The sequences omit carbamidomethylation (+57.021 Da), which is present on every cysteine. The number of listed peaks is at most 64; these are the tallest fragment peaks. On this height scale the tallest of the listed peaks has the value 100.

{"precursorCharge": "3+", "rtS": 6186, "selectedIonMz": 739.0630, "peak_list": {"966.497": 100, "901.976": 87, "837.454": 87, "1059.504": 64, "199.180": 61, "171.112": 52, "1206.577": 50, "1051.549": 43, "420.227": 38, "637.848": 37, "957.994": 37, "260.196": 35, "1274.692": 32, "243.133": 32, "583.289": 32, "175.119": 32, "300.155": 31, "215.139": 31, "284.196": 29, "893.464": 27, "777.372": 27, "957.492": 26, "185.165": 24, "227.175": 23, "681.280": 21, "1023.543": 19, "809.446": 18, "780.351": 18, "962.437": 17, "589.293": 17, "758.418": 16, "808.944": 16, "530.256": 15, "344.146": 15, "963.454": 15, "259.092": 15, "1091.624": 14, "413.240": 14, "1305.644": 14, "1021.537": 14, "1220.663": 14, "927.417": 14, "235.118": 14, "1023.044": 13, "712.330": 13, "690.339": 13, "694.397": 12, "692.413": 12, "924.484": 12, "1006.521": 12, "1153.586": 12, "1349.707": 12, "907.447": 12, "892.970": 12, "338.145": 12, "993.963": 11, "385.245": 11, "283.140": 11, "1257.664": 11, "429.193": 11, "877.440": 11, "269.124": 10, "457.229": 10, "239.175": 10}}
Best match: LGIEEGTQLPRPIVEYCLK
Posterior probability: 99%
Mods: only the fixed ones; Elemental formula: C99H163N25O30S; Calculated monoisotopic mass: 2214.1718 Da; Mass error: -2.1 ppm; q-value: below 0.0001; Species: Ruegeria pomeroyi; Residues whose order the peaks leave open: P10-R11, I13-V14, L18-K19
Fragment assignments: 171.112 b2; 215.139 internal IE-CO; 243.133 internal IE; 259.092 internal EE; 260.196 y2; 284.196 b3; 300.155 internal GIE; 385.245 a4; 413.240 b4; 420.227 y3; 583.289 y4; 637.848 y10++; 694.397 y11++; 712.330 y5; 758.418 y12++; 808.944 y13++; 809.446 y13++ 13C; 837.454 y14++; 892.970 y15-H2O++; 893.464 y15-NH3++; 901.976 y15++; 924.484 y7; 957.492 y16-H2O++; 957.994 y16-H2O++ 13C; 966.497 y16++; 1021.537 y8; 1023.044 y17++; 1023.543 y17++ 13C; 1051.549 y18++; 1257.664 y10-NH3; 1274.692 y10
Probable co-eluting peptide: ILDDIAEHVFPGQSTGEIDR (3+, m/z 738.03): 175.119 y1; 227.175 b2; 457.229 b4; 589.293 y5; 690.339 y6; 777.372 y7; 907.447 b8; 1006.521 b9; 1059.504 y10; 1153.586 b10; 1206.577 y11; 1305.644 y12

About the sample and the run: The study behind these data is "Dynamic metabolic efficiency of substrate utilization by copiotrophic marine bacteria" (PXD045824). The study's record names Alteromonas macleodii and Ruegeria pomeroyi DSS-3. Proteolysis was carried out with trypsin. Instrument | Orbitrap Fusion.